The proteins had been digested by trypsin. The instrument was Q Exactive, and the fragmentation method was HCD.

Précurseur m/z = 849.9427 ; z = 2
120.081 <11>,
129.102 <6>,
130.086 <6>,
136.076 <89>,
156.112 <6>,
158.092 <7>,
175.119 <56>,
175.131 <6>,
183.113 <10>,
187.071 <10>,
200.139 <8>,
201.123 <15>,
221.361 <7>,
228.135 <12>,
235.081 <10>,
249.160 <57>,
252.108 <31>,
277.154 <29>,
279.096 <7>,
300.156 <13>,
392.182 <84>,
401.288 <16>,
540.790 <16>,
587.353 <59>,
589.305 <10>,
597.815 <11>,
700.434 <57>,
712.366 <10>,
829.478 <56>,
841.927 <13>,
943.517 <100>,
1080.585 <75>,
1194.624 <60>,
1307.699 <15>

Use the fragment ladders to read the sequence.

For the precursor at m/z 849.9427 in charge state 2+, the neutral mass is 1697.871 Da.

y series read C-terminus first; origin at water plus a proton (19.018):
y1 175.119: +156.101 = R
y3 401.288: +226.169 = tentatively L/I + L/I
y ion 587.353: +186.065 = maybe W, or A + D, or E + G; order not shown
y ion 700.434: +113.081 = L/I
y ion 829.478: +129.044 = E
y ion 943.517: +114.039 = N
y ion 1080.585: +137.068 = H
y ion 1194.624: +114.039 = N
y ion 1307.699: +113.075 = L/I
Spacing between the final y ion and MH+: 391.18 = a gap, left open

Here is the b series, read from the N-terminus and starting from a proton (1.007):
b2 277.154: +276.147 = maybe L/I + Y; order not shown
b3 392.182: +115.028 = D

So far the sequence reads [gap 276.147]DLNHNEL[gap 186.065][gap 226.169]R, with masses in place of the unread parts. L stands for leucine or isoleucine, which have the same mass.

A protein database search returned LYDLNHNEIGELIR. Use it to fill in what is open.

LY weighs 276.147, for the gap of 276.147.
GE weighs 186.064, for the gap of 186.065.
LI weighs 226.168, for the gap of 226.169.
Calculated mass 1697.874 Da; observed 1697.871 Da.

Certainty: almost certain, 99%
Annotation: 136.076: imm. Y, 158.092: y1-NH3, 175.119: y1, 187.071: internal GE, 200.139: internal LN-CO, 228.135: internal LN, 249.160: a2, 252.108: internal NH, 277.154: b2, 279.096: internal YD, 300.156: internal EIG, 392.182: b3, 401.288: y3, 540.790: y9²⁺, 587.353: y5, 589.305: y10-NH3²⁺, 597.815: y10²⁺, 700.434: y6, 829.478: y7, 943.517: y8, 1080.585: y9, 1194.624: y10, 1307.699: y11